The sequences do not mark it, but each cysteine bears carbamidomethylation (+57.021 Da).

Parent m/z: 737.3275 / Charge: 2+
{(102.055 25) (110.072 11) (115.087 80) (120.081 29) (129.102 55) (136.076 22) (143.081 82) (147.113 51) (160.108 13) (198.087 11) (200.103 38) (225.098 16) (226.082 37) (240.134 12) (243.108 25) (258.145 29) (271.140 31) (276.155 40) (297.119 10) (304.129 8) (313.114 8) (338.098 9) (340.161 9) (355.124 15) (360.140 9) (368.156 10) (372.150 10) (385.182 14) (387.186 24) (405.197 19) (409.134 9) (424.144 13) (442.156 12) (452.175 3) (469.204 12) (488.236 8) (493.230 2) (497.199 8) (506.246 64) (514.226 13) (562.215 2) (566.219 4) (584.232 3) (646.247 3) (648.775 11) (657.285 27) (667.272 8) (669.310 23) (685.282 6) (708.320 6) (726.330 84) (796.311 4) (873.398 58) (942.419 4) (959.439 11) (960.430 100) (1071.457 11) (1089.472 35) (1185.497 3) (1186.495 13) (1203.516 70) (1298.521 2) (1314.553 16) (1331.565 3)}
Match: AAQNESFGYTEEK 0.99
Modifications: none | Elemental formula: C63H92N16O25 | Monoisotopic mass: 1472.6420 Da | Matched intensity: 82% | Bonds covered: 11 of 12 | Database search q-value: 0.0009 | Neutral mass: 1472.640 Da | Residues the ladder does not order: none
Annotation:
{(102.055 25)(immonium E) (110.072 11)(?) (115.087 80)(a2) (120.081 29)(immonium F) (129.102 55)(y1-H2O) (136.076 22)(immonium Y) (143.081 82)(b2) (147.113 51)(y1) (160.108 13)(?) (198.087 11)(?) (200.103 38)(internal-AQ) (225.098 16)(?) (226.082 37)(?) (240.134 12)(?) (243.108 25)(internal-QN) (258.145 29)(y2-H2O) (271.140 31)(b3) (276.155 40)(y2) (297.119 10)(?) (304.129 8)(?) (313.114 8)(?) (338.098 9)(?) (340.161 9)(?) (355.124 15)(?) (360.140 9)(internal-TEE) (368.156 10)(b4-NH3) (372.150 10)(internal-QNE) (385.182 14)(b4) (387.186 24)(y3-H2O) (405.197 19)(y3) (409.134 9)(?) (424.144 13)(?) (442.156 12)(?) (452.175 3)(?) (469.204 12)(internal-FGYT) (488.236 8)(y4-H2O) (493.230 2)(?) (497.199 8)(b5-NH3) (506.246 64)(y4) (514.226 13)(b5) (562.215 2)(?) (566.219 4)(?) (584.232 3)(b6-NH3) (646.247 3)(?) (648.775 11)(?) (657.285 27)(y11-H2O++) (667.272 8)(?) (669.310 23)(y5) (685.282 6)(?) (708.320 6)(y6-H2O) (726.330 84)(y6) (796.311 4)(?) (873.398 58)(y7) (942.419 4)(y8-H2O) (959.439 11)(?) (960.430 100)(y8) (1071.457 11)(y9-H2O) (1089.472 35)(y9) (1185.497 3)(y10-H2O) (1186.495 13)(y10-NH3) (1203.516 70)(y10) (1298.521 2)(?) (1314.553 16)(y11-NH3) (1331.565 3)(y11)}

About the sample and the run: Proteolysis was carried out with trypsin. The instrument was Q Exactive HF.